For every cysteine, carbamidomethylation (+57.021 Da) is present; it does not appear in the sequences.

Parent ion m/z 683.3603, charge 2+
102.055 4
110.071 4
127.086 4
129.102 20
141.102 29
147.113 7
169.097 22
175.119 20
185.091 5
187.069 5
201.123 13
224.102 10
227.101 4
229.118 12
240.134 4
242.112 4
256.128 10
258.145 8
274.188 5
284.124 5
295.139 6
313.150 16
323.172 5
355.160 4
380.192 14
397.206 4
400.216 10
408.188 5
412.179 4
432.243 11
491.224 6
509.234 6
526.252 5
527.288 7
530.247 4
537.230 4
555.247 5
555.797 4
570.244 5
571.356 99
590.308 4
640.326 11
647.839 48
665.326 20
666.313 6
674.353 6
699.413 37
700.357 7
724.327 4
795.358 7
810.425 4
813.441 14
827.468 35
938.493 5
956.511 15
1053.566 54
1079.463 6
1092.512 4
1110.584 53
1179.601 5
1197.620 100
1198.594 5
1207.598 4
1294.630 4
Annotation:
Imm-E	102.055
a2	141.102
b2	169.097
y1	175.119
int PS	185.091
int SL	201.123
int PSG-H2O	224.102
int PE	227.101
int PSG	242.112
b3	256.128
y2	274.188
int GPE	284.124
b4-H2O	295.139
b4	313.150
int PEQ	355.160
int GPEQ	412.179
y9^2	527.288
y10^2	555.797
y5	571.356
y11-H2O^2	590.308
y12^2	647.839
precursor-H2O^2	674.353
y6	699.413
b8	795.358
y7	827.468
y8-H2O	938.493
y8	956.511
y9	1053.566
b11	1092.512
y10	1110.584
y11-H2O	1179.601
y11	1197.620
Matches:
  APSGPEQQPSLVR (very strong)
Formula: C58H96N18O20
Error: +0.9 ppm
Share of listed intensity explained: 73%
Backbone bonds with an ion: 10 of 12
From protein: Rab proteins geranylgeranyltransferase (SMACR_02912, A0A8S8ZXE2)
Location: 132-144
Species: Sordaria macrospora
Neutral mass: 1364.706 Da
Stretches of unproven order: P9-L11

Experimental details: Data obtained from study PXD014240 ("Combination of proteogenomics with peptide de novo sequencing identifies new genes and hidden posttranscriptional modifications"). Organism: Sordaria macrospora. Recorded for this sample: strain: R19027 (wild type); genotype: wild type; genome: PRJNA391581; material: mycelium; time: 7 days; medium: BMM liquid medium; method: trypsin digestion, pH 8. Protein cleavage by trypsin.